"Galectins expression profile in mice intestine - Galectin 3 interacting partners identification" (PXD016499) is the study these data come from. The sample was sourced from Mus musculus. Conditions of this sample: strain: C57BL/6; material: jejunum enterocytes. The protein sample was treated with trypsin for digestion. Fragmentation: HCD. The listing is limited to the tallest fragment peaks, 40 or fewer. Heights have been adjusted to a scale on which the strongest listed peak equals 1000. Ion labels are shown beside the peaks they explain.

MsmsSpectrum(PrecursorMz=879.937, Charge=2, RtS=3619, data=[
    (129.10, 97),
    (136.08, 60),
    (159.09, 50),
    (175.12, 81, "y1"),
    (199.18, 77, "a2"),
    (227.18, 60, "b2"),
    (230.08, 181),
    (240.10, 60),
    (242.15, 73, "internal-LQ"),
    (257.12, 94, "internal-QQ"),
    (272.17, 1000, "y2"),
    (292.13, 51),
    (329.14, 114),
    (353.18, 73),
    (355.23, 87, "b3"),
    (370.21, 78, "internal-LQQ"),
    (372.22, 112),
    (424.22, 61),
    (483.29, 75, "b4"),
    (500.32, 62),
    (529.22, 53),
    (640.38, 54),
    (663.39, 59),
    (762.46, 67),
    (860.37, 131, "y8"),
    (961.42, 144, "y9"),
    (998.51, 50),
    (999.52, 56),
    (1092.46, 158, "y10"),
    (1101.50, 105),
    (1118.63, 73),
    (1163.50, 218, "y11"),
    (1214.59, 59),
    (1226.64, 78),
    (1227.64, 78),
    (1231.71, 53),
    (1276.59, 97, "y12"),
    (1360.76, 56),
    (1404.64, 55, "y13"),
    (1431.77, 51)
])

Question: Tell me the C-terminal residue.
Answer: R (arginine).

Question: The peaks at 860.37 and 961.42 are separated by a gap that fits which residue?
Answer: Taking the difference yields 101.05, in agreement with threonine (T), residue mass 101.05.

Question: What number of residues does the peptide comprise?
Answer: A total of 16 residues.

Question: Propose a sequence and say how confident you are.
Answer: LLQQLAMTGTEEGDPR
Assignment confidence: confident, 99%

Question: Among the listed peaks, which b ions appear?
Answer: b2, b3 and b4.